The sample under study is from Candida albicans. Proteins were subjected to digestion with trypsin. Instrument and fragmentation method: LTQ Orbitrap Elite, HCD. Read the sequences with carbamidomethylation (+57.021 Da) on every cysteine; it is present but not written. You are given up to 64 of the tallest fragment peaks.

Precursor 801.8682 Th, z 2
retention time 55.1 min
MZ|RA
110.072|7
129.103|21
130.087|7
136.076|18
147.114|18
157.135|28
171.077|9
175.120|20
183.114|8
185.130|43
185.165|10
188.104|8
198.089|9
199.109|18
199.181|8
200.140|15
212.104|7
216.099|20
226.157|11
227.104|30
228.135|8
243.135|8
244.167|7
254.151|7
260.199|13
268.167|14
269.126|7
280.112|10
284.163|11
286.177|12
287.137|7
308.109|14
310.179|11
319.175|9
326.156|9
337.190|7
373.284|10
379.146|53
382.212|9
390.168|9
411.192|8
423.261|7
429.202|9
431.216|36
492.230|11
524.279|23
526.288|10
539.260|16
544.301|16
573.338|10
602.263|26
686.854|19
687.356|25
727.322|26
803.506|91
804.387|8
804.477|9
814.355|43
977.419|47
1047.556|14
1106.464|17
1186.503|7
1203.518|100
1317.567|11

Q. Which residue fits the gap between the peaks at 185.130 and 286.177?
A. The distance between the peaks is 101.047, which fits the residue mass of threonine (T), 101.048.

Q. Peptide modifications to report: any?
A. Negative.

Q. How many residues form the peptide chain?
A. Number of residues: 15.

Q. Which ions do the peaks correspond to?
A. y(1) +R (175.120), y(3) +GS (319.175), y(5) +GY (539.260), y(7) +GM (727.322), y(8) +S (814.355), y(9) +Y (977.419), y(10) +E (1106.464), y(11) +P (1203.518), y(11)(2+) (602.263), y(12) +N (1317.567), b(2) +IA (185.130), b(3) +T (286.177), b(3)-18 (268.167), b(4)-18 (382.212), a(2) (157.135), int(ATN-18) (269.126), int(ATN) (287.137), int(PEY) (390.168), imm Y (136.076)

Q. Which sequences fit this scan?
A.
1. IATNPEYSGMGYGSR	0.99

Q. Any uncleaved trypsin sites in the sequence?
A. No missed cleavages.

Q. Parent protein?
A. RNA cytidine acetyltransferase (NAT10, Q5A6P2), residues 634 to 648.

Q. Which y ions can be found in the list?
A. y1, y3, y5, y7, y8, y9, y10, y11 and y12.

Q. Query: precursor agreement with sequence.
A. The theoretical m/z is 801.8645, which gives an error of +4.6 ppm.